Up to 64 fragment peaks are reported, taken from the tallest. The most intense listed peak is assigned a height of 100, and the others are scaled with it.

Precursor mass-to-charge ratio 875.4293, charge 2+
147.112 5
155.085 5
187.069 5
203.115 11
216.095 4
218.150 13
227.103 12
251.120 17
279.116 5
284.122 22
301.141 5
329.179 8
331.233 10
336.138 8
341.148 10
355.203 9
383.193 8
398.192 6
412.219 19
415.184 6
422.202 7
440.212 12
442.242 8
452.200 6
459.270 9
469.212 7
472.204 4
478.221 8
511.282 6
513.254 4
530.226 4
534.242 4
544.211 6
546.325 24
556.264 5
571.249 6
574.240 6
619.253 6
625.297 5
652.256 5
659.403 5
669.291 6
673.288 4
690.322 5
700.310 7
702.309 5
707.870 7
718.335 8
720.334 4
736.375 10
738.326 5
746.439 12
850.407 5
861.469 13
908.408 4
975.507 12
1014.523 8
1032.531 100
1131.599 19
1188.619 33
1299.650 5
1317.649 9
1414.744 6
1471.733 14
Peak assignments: 147.112 -> y1, 218.150 -> y2, 227.103 -> internal-PE, 251.120 -> a2, 279.116 -> b2, 284.122 -> internal-GPE, 329.179 -> internal-ISQ, 331.233 -> y3, 336.138 -> b3, 383.193 -> internal-PEGV, 415.184 -> b4-H2O, 440.212 -> internal-PEGVG, 546.325 -> y5, 619.253 -> b6, 659.403 -> y6, 700.310 -> b7-H2O, 707.870 -> y14²⁺, 736.375 -> y15²⁺, 746.439 -> y7, 861.469 -> y8, 975.507 -> y9, 1014.523 -> y10-H2O, 1032.531 -> y10, 1131.599 -> y11, 1188.619 -> y12, 1299.650 -> y13-H2O, 1317.649 -> y13, 1471.733 -> y15
Peptide: FMGPEGVGNDSISQIAK, 0.99
Mods: none | Chemical formula: C75H120N20O26S | Precursor mass error: +2.1 ppm | Share of listed intensity explained: 64% | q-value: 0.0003 | Precursor neutral mass: 1748.844 Da | Residues the ladder does not order: F1-M2, S13-Q14

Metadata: Recorded for this sample: organism: marine sediment microbial community; material: marine sediment proteome. The sample was digested using trypsin. Instrument = TripleTOF 5600.